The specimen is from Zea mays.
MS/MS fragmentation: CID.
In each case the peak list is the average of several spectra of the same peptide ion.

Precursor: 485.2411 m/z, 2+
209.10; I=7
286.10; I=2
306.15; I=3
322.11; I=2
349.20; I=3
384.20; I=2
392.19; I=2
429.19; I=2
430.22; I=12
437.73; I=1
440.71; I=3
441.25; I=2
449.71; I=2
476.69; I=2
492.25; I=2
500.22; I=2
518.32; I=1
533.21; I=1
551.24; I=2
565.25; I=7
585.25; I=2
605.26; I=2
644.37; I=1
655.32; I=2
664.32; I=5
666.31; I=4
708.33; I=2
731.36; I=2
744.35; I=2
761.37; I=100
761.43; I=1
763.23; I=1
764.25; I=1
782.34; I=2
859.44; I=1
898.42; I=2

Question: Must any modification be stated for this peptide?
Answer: Nope.

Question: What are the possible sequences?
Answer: AHPVSSESR
ID confidence: secure

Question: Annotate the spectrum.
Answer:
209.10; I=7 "b2"
286.10; I=2 "n/a"
306.15; I=3 "b3"
322.11; I=2 "n/a"
349.20; I=3 "n/a"
384.20; I=2 "n/a"
392.19; I=2 "n/a"
429.19; I=2 "n/a"
430.22; I=12 "n/a"
437.73; I=1 "n/a"
440.71; I=3 "y8-H2O^2+"
441.25; I=2 "n/a"
449.71; I=2 "y8^2+"
476.69; I=2 "n/a"
492.25; I=2 "b5"
500.22; I=2 "n/a"
518.32; I=1 "n/a"
533.21; I=1 "n/a"
551.24; I=2 "n/a"
565.25; I=7 "y5"
585.25; I=2 "n/a"
605.26; I=2 "n/a"
644.37; I=1 "n/a"
655.32; I=2 "n/a"
664.32; I=5 "y6"
666.31; I=4 "n/a"
708.33; I=2 "b7"
731.36; I=2 "n/a"
744.35; I=2 "y7-NH3"
761.37; I=100 "y7"
761.43; I=1 "n/a"
763.23; I=1 "n/a"
764.25; I=1 "n/a"
782.34; I=2 "n/a"
859.44; I=1 "n/a"
898.42; I=2 "y8"